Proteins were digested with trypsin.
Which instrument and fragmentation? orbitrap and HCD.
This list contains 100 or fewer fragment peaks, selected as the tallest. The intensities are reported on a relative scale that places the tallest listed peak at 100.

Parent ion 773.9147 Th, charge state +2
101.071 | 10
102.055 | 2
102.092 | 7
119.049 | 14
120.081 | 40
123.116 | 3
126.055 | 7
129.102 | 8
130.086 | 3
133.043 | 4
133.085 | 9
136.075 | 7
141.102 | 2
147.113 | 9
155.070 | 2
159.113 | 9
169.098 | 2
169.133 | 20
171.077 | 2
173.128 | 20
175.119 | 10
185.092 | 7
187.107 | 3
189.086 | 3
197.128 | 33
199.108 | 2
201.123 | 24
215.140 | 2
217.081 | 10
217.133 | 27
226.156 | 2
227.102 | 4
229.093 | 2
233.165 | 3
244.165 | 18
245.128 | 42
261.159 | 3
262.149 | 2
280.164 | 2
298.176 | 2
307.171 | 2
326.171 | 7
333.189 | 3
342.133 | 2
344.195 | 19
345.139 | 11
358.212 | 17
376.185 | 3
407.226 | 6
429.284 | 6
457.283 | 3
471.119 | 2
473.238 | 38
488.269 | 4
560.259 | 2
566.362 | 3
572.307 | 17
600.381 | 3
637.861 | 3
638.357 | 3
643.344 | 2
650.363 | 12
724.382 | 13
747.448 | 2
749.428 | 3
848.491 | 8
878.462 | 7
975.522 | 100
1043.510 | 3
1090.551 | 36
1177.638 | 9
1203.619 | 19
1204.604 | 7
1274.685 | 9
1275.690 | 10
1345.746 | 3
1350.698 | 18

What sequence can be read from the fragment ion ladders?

The neutral mass calculated from the precursor m/z 773.9147 and charge 2+ is 1545.815 Da.

y series, read from the C-terminus, beginning at water plus a proton (19.018):
y1 175.119: +156.101 = R
y2 262.149: +87.030 = S
y3 333.189: +71.040 = A
y? 650.363: +317.174 = a stretch that the mass alone does not identify
y? 749.428: +99.065 = V
y? 878.462: +129.034 = E
y? 975.522: +97.060 = P
y? 1090.551: +115.029 = D
y? 1203.619: +113.068 = L/I
y? 1350.698: +147.079 = F
From the last y ion to the intact peptide (MH+): 196.12 = tentatively P + V, order unknown

In the b series, reading runs from the N-terminus and begins at a proton (1.007):
b2 197.128: +196.121 = tentatively P + V, order unknown
b3 344.195: +147.067 = F
b4 457.283: +113.088 = L/I
b5 572.307: +115.024 = D

Partial sequence: <gap 196.121>FLDPEV<gap 317.174>ASR. Leu and Ile weigh the same, so both are written L.

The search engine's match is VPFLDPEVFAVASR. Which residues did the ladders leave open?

196.121: VP, 196.121 by calculation
317.174: FAV, 317.174 by calculation
The whole peptide comes to 1545.819 Da, against 1545.815 measured.

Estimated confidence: near certain
Identified fragments:
  175.119 y1+ +R
  262.149 y2+ +S
  333.189 y3+ +A
  650.363 y6+ +FAV
  749.428 y7+ +V
  878.462 y8+ +E
  975.522 y9+ +P
  488.269 y9++
  1090.551 y10+ +D
  1203.619 y11+ +L
  1350.698 y12+ +F
  724.382 y13++ +P
  197.128 b2+ +VP
  344.195 b3+ +F
  457.283 b4+ +L
  572.307 b5+ +D
  245.128 y2-NH3+
  169.133 a2+
  429.284 a4+
  199.108 int PE-CO
  227.102 int PE
  233.165 int FL-CO
  261.159 int FL
  326.171 int LDP
  358.212 int PFL
  376.185 int FLD
  473.238 int PFLD
  643.344 int PEVFAV
  102.055 imm. E
  120.081 imm. F